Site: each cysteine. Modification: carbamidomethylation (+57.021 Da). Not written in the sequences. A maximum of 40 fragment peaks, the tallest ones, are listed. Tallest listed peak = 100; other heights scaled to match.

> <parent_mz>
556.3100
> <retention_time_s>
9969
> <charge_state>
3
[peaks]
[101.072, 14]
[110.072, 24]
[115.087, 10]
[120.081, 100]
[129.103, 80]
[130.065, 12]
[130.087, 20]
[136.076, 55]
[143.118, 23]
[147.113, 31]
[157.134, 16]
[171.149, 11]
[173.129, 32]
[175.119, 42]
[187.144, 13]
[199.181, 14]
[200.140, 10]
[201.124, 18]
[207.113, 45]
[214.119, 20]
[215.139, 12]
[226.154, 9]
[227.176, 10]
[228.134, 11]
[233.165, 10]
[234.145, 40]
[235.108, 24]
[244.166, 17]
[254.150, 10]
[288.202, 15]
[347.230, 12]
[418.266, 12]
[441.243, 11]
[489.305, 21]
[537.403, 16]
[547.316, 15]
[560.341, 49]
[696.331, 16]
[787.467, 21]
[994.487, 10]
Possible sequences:
1) SFAKDFLAGGIAAAISK [0.99]
Molecular formula: C77H123N19O22
Calculated monoisotopic mass: 1665.9090 Da
Precursor error: -0.5 ppm
Backbone bonds with an ion: 9 of 16
Protein match: ADP/ATP translocase 3 (SLC25A6, P12236)
Protein positions: 7-23
Precursor neutral mass: 1665.908 Da
Assignments: 120.081 is imm. F; 129.103 is y_1-H2O; 130.087 is y_1-NH3; 147.113 is y_1; 200.140 is int(AK); 201.124 is y_4-NH3++; 207.113 is a_2; 214.119 is int(AAA); 228.134 is int(GGI); 234.145 is y_2; 235.108 is b_2; 347.230 is y_3; 418.266 is y_4; 489.305 is y_5; 560.341 is y_6; 696.331 is b_6; 787.467 is y_9

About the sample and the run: Species: Homo sapiens. Sample conditions: material: peripheral blood mononuclear cells; treatment: untreated control; extract: nuclear proteins; method: Q Exactive LC-MS/MS. Fragmentation was done with HCD.